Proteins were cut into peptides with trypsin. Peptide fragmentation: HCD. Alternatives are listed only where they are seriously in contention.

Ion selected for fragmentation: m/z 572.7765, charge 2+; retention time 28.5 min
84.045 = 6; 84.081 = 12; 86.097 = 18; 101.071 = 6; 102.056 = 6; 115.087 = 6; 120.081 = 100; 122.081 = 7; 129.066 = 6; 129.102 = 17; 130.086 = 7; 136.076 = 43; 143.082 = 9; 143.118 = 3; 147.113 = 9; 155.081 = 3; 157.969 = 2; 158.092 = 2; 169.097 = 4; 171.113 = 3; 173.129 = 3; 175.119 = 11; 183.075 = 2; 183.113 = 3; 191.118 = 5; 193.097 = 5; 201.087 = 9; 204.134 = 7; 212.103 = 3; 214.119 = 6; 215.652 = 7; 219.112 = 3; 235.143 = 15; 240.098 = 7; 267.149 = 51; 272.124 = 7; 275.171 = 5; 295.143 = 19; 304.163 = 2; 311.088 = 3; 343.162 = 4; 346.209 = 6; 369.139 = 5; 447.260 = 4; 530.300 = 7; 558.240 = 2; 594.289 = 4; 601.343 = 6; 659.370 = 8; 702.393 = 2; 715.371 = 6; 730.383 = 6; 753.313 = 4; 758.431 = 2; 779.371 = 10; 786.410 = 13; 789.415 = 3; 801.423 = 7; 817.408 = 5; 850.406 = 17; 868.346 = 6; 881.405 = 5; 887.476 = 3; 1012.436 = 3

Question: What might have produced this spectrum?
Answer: FFAGQM(ox)TAAGK
Match confidence: confident, 99%

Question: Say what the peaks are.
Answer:
84.05 → Imm-Q-NH3
84.08 → Imm-K-NH3
101.07 → Imm-Q
115.09 → int AA-CO
120.08 → Imm-F
129.07 → int AG
129.10 → y1-H2O
130.09 → y1-NH3
143.08 → int AA
147.11 → y1
191.12 → int FA-CO
204.13 → y2
219.11 → int FA
267.15 → a2
275.17 → y3
295.14 → b2
346.21 → y4
447.26 → y5
594.29 → y6
715.37 → y8-CH4SO
779.37 → y8
786.41 → y9-CH4SO
850.41 → y9

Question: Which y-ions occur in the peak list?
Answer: y1, y2, y3, y4, y5, y6, y8 and y9.

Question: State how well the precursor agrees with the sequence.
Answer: The error is +0.1 ppm, given a calculated m/z of 572.7764.

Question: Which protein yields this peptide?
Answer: proton-translocating NAD(P)(+) transhydrogenase (PANT1444_LOCUS2863, A0A7S0E2C6, Phaeocystis antarctica), residues 190 to 200.

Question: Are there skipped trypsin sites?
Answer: Count: 0.